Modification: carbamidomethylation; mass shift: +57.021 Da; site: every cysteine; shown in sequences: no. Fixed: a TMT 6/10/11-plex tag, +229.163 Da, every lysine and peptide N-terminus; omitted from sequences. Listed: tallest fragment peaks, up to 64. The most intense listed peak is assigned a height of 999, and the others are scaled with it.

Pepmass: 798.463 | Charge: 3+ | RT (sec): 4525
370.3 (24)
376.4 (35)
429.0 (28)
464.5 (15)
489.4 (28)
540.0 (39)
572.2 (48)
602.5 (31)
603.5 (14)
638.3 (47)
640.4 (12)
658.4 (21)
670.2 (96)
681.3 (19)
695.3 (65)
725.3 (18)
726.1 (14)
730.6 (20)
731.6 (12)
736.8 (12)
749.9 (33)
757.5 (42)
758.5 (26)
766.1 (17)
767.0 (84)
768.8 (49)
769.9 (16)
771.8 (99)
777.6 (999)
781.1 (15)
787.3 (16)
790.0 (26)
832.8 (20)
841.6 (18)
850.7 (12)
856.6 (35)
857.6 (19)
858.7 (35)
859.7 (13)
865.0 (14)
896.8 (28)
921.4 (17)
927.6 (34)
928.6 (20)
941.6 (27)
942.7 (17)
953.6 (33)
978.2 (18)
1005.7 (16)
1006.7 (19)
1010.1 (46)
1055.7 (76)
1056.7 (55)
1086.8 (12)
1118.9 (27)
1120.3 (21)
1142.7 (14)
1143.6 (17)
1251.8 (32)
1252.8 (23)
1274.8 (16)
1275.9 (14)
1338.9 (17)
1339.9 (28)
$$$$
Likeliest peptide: AAGQTVVAQPVHM(+15.99)QQLLK
Est. probability: 99%
Modified residues: oxidation on M13; Elemental formula: C100[13C]8H183N27[15N]2O29S; Monoisotopic mass: 2392.3666 Da; Share of listed intensity explained: 24%; Cleavages seen: 10 of 17; From protein: E1A-binding protein p400 (EP400, Q96L91); Position in protein: 2951-2968; Organism: Homo sapiens; Observed mass: 2392.367 Da
Identified fragments:
376.4 → y1+
489.4 → y2+
602.5 → y3+
603.5 → y3+ isotope
658.4 → b5+
670.2 → y9++
757.5 → b6+
758.5 → b6+ isotope
856.6 → b7+
857.6 → b7+ isotope
858.7 → y5+
859.7 → y5+ isotope
896.8 → b15++
927.6 → b8+
928.6 → b8+ isotope
1055.7 → b9+
1056.7 → b9+ isotope
1251.8 → b11+
1252.8 → b11+ isotope
1338.9 → y9+

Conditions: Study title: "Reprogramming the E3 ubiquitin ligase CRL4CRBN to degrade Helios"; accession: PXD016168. Species sampled: Homo sapiens. Sample details: run type: fraction series; strain: Jurkat; material: cells; health: T-cell acute lymphoblastic leukemia cell line; time: 4 hours; tmt channels: vehicle (DMSO) x3, ALV1 1 µM, ALV2 1 µM; fraction: 22. Proteins were subjected to digestion with trypsin. Acquisition: CID on Orbitrap Fusion Lumos. The fragment scans are low resolution (about ±0.5 m/z).